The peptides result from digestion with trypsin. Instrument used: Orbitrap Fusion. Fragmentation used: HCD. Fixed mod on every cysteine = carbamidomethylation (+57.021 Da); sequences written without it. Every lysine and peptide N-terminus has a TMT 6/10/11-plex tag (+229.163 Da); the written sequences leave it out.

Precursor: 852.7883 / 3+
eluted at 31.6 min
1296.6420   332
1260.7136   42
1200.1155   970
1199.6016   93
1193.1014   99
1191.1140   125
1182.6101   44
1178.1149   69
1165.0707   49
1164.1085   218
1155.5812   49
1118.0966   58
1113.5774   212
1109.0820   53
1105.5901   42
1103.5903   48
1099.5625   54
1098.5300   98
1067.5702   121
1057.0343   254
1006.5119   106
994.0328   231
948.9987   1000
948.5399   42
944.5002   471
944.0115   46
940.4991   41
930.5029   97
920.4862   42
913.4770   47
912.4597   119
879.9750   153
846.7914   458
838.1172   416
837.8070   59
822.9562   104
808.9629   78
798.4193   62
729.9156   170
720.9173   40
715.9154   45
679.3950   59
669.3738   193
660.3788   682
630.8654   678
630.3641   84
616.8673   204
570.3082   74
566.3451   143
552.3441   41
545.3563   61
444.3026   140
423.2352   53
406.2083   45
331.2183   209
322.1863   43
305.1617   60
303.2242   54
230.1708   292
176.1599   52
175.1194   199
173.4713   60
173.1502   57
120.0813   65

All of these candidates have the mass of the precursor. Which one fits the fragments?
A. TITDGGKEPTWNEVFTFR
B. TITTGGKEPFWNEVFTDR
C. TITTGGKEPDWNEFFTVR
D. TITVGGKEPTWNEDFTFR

The answer is TITDGGKEPTWNEVFTFR, option A.

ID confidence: almost certain
What each peak is:
175.1194 → y1
322.1863 → y2
423.2352 → y3
570.3082 → y4
669.3738 → y5
798.4193 → y6
912.4597 → y7
1098.5300 → y8
1199.6016 → y9
1296.6420 → y10
920.4862 → y13++
948.9987 → y14++
1006.5119 → y15++
1057.0343 → y16++
1113.5774 → y17++
331.2183 → b1
444.3026 → b2
545.3563 → b3
660.3788 → b4
566.3451 → b7++
1260.7136 → b8
630.8654 → b8++
679.3950 → b9++
729.9156 → b10++
822.9562 → b11++
879.9750 → b12++
944.5002 → b13++
994.0328 → b14++
1067.5702 → b15++
1118.0966 → b16++
305.1617 → y2-NH3
406.2083 → y3-NH3
720.9173 → b10-H2O++
1109.0820 → b16-H2O++
1182.6101 → b17-H2O++
303.2242 → a1
846.7914 → prec-H2O+++
120.0813 → F immonium
230.1708 → cleaved tag